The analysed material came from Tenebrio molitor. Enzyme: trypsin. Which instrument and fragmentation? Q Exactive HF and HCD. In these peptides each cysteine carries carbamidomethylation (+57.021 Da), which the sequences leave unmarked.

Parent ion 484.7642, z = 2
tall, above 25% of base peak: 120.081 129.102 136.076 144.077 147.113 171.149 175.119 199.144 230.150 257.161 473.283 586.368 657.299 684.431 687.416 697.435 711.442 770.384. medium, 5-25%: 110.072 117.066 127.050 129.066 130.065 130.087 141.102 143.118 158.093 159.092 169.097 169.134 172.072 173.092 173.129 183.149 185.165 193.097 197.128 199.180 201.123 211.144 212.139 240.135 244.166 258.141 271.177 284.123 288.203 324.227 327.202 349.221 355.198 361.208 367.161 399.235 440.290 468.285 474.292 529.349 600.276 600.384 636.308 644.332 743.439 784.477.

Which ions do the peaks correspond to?
y1 +R: 175.119
y4 +YFD: 600.276
y5 +G: 657.299
y6 +I: 770.384
b2 +VV: 199.144
y1-NH3: 158.093
a2: 171.149
Imm-F: 120.081
Imm-Y: 136.076

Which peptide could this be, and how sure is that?
VVIGYFDR (near certain)